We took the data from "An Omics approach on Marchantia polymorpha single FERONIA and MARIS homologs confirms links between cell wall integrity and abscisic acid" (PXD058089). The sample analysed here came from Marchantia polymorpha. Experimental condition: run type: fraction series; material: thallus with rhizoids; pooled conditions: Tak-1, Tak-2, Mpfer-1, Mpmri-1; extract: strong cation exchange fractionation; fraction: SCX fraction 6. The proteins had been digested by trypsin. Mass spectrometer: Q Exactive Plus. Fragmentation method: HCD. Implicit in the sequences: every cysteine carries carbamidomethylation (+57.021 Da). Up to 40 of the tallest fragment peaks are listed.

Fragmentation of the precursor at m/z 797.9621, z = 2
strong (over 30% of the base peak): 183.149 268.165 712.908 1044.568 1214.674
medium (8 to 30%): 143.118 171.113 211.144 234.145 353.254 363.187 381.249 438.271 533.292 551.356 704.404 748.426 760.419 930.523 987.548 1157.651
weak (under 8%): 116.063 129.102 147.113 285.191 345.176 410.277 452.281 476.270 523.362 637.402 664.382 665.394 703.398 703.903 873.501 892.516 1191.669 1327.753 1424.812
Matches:
1. VAPLGLGGGLGGLGIESK (high, 99%)
Bond coverage: 16 of 17 | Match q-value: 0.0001 | Protein match: Clu domain-containing protein (Mp_6g08800, A0AAF6BQ08) | Location: 1473-1490 | Organism: Marchantia polymorpha | Order taken from the database: G12-L13
Assigned peaks:
y_1	147.113
y_2	234.145
y_3	363.187
y_4	476.270
y_5	533.292
y_7	703.398
y_8	760.419
y_9	873.501
y_10	930.523
y_11	987.548
y_12	1044.568
y_13	1157.651
y_14	1214.674
y_15	1327.753
y_15++	664.382
y_16	1424.812
y_16++	712.908
y_17++	748.426
b_2	171.113
b_3	268.165
b_4	381.249
b_5	438.271
b_6	551.356
b_8	665.394
b_11	892.516
y_1-H2O	129.102
y_3-H2O	345.176
y_16-H2O++	703.903
b_9-H2O	704.404
a_2	143.118
a_4	353.254
a_5	410.277
a_6	523.362
a_8	637.402
int(PL-CO)	183.149
int(PL)	211.144